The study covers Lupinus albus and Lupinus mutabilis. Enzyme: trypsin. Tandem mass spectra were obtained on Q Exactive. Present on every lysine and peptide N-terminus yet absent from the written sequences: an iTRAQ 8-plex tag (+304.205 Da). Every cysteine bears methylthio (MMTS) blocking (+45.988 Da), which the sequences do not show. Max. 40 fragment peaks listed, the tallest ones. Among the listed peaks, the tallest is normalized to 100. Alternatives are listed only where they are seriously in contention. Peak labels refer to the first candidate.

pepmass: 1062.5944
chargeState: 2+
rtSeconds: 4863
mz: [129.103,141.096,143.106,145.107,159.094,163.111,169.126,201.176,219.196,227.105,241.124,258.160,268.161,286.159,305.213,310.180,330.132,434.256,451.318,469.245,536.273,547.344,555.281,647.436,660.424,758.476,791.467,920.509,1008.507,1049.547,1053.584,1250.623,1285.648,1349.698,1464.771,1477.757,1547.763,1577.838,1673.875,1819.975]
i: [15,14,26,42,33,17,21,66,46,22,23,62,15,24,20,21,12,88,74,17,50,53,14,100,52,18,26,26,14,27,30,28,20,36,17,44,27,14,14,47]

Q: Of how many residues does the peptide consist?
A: It contains 13 residues.

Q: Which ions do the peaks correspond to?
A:
  451.32 y1 +K
  647.44 y3 +PV
  1464.77 y10
  1577.84 y11 +L
  434.26 b1 +E
  547.34 b2 +I
  660.42 b3 +L
  791.47 b4 +M
  920.51 b5 +E
  1049.55 b6 +E
  1250.62 b8 +SN
  1349.70 b9 +V
  1477.76 b10 +Q
  1673.88 b12 +PV
  758.48 y4-NH3
  1053.58 precursor-H2O++
  305.21 cleaved tag

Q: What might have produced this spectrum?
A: EILMEESNVQPVK (confidence 99%)